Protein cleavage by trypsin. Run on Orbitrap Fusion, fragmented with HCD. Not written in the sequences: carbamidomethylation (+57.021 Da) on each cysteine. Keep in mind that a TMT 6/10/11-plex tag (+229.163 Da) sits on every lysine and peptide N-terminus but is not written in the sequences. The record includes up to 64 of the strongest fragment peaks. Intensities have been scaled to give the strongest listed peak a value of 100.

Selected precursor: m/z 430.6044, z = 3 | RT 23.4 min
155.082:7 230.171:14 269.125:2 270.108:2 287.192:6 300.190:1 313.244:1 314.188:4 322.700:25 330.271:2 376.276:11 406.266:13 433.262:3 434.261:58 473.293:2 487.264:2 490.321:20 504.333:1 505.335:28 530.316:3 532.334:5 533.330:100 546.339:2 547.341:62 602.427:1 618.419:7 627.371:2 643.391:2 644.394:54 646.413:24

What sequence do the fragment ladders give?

Precursor record: m/z 430.6044 | charge 3+ | neutral mass 1288.791 Da.

y series | from C-terminus | start H2O + H+ (19.018):
y1 376.276: +357.258 = K(+229.16)
y2 490.321: +114.045 = N
y3 547.341: +57.020 = G
y4 644.394: +97.053 = P
The whole peptide (MH+) lies 645.40 above the last y ion, matching residues left unassigned

b ions, from the N-terminus, starting at a proton (1.007):
b1 287.192: +286.185 = G with the terminal +229.16
b2 434.261: +147.069 = F
b3 533.330: +99.069 = V
b4 646.413: +113.083 = L/I

Peptide: GFVIPGNK | calculated mass: 1288.791 Da. These steps cannot tell L from I.

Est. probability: 99%
Fragment ions:
y1 +K	376.276
y2 +N	490.321
y3 +G	547.341
y4 +P	644.394
y4²⁺	322.700
b1 +G	287.192
b2 +F	434.261
b3 +V	533.330
b4 +I	646.413
y2-NH3	473.293
y3-NH3	530.316
y4-NH3	627.371
y4-NH3²⁺	314.188
a2	406.266
a3	505.335
a4	618.419
internal PG	155.082
internal PGN	269.125
intact tag	230.171